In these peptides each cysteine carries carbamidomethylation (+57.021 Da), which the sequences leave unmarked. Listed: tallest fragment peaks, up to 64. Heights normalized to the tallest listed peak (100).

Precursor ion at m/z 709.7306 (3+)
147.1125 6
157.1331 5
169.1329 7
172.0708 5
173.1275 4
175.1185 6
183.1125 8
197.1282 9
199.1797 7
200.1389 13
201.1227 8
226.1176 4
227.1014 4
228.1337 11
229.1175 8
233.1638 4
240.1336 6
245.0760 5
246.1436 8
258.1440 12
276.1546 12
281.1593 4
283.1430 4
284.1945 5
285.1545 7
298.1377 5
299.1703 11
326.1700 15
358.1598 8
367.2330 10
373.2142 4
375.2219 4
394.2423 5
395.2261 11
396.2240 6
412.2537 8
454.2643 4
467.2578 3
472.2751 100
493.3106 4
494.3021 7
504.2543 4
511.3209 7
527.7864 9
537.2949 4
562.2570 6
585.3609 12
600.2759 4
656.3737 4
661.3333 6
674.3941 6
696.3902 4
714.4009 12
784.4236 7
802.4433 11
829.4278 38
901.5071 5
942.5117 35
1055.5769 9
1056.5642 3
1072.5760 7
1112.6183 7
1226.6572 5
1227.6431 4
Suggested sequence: QVAIVYAGVNGLLDEIPVEK
Chance of being right: 99%
Next best: none
Formula: C97H159N23O30 | Calculated mass: 2126.1623 Da | Explained intensity: 73% | Cleavages seen: 16 of 19 | Neutral mass: 2126.170 Da | Peptide ends: one end was not made by the enzyme
Assignments:
- 147.1125: y1
- 169.1329: int PV-CO
- 172.0708: int NG
- 197.1282: int PV
- 200.1389: a2
- 201.1227: int LD-CO
- 228.1337: b2
- 229.1175: int LD
- 245.0760: int DE
- 258.1440: y2-H2O
- 276.1546: y2
- 281.1593: b3-H2O
- 284.1945: int VAI
- 285.1545: int NGL
- 299.1703: b3
- 326.1700: int PVE
- 358.1598: int LDE
- 375.2219: y3
- 394.2423: b4-H2O
- 395.2261: b4-NH3
- 412.2537: b4
- 454.2643: y4-H2O
- 472.2751: y4
- 493.3106: b5-H2O
- 511.3209: b5
- 585.3609: y5
- 656.3737: b6-H2O
- 696.3902: y6-H2O
- 714.4009: y6
- 802.4433: b8
- 829.4278: y7
- 901.5071: b9
- 942.5117: y8
- 1072.5760: b11
- 1112.6183: y10
- 1226.6572: y11

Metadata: The sample is from Phormidium sp. OSCR. Sample conditions: material: cell pellet; treatment: 13C-bicarbonate (2% 13C); setting: stirred photobioreactor, 16:8 h light:dark. Enzyme used for proteolysis: trypsin. Instrument: Q Exactive, HCD.